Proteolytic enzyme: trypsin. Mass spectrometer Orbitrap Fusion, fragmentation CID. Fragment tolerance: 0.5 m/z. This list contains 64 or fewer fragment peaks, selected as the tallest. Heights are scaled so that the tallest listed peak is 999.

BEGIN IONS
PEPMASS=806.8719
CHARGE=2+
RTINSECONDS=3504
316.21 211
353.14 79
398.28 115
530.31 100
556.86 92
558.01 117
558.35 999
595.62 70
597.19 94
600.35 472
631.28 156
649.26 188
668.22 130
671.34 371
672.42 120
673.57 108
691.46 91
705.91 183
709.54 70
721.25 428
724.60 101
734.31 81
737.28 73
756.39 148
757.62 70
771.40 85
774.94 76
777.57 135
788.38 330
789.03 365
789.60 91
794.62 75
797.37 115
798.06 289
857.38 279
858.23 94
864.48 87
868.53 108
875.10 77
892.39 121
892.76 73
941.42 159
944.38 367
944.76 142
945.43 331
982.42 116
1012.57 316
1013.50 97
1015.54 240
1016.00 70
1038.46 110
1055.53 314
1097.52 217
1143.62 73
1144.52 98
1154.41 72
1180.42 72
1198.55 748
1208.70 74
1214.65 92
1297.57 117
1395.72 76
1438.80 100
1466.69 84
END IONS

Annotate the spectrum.
316.21 b3
398.28 b4-NH3
558.35 y5
631.28 b6
649.26 y11²⁺
705.91 y12²⁺
721.25 y6
771.40 y13²⁺
798.06 parent-H2O²⁺
868.53 y7
892.39 b8
982.42 y8
1038.46 b9-NH3
1055.53 b9
1097.52 y9
1180.42 y10-H2O
1198.55 y10
1297.57 y11
1438.80 b13

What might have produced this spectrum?
AMIVTDNM(ox)YPNTAR (confidence 99%)

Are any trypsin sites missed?
It has none.